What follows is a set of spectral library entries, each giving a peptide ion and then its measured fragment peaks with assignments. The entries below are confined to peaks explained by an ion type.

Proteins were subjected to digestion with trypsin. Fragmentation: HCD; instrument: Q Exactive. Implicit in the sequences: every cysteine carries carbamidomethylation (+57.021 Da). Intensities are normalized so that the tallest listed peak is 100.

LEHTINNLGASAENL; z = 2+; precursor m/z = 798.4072
110.072 → 34 immonium H / 131.082 → 28 internal AS-CO / 132.102 → 26 y1 /
159.076 → 62 internal AS / 173.092 → 16 internal AE-CO / 198.087 → 21 internal GAS-H2O /
201.087 → 61 internal AE / 216.098 → 17 internal GAS / 226.082 → 36 internal EN-H2O /
228.134 → 36 y2-H2O / 229.118 → 65 y2-NH3 / 230.113 → 21 internal ASA /
244.093 → 31 internal EN / 246.145 → 93 y2 / 288.119 → 36 internal SAE /
315.130 → 16 internal AEN / 357.177 → 26 y3-H2O / 375.188 → 17 y3 /
380.193 → 34 b3 / 463.230 → 26 b4-H2O / 481.241 → 48 b4 /
496.762 → 25 b9(2+) / 523.767 → 18 b10-NH3(2+) / 532.281 → 17 b10(2+) /
566.791 → 36 b11-H2O(2+) / 576.315 → 41 b5-H2O / 594.328 → 24 b5 /
708.369 → 26 b6 / 805.390 → 17 b7-NH3 / 822.410 → 72 b7 /
918.473 → 23 b8-NH3 / 935.496 → 100 b8 / 975.493 → 17 b9-NH3 /
992.517 → 39 b9 / 1046.534 → 21 b10-NH3 / 1063.552 → 67 b10 /
1132.575 → 31 b11-H2O / 1150.586 → 18 b11 / 1203.612 → 21 b12-H2O /
1221.628 → 24 b12 / 1350.663 → 31 b13 / 1465.693 → 19 y14-NH3
Estimated confidence: secure, 99%

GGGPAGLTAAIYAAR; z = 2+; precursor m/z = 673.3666
127.087 → 10 internal GP-CO / 136.076 → 37 immonium Y / 141.102 → 13 internal PA-CO /
155.081 → 15 internal GP / 157.134 → 6 internal AI-CO / 169.097 → 16 internal PA /
175.119 → 20 y1 / 185.128 → 7 internal AI / 212.103 → 8 internal GGP /
215.139 → 8 internal LT / 226.119 → 22 internal GPA / 269.124 → 11 b4 /
283.142 → 13 internal GGPA / 312.167 → 17 a5 / 317.193 → 9 y3 /
322.151 → 7 b5-H2O / 340.162 → 20 b5 / 369.189 → 6 a6 /
379.173 → 10 b6-H2O / 397.183 → 19 b6 / 480.256 → 18 y4 /
482.273 → 10 a7 / 492.257 → 17 b7-H2O / 510.267 → 7 b7 /
587.834 → 6 y12(2+) / 593.342 → 14 y5 / 664.379 → 27 y6 /
735.416 → 39 y7 / 836.462 → 100 y8 / 949.546 → 32 y9 /
1006.568 → 69 y10 / 1077.605 → 17 y11
Estimated confidence: secure, 99%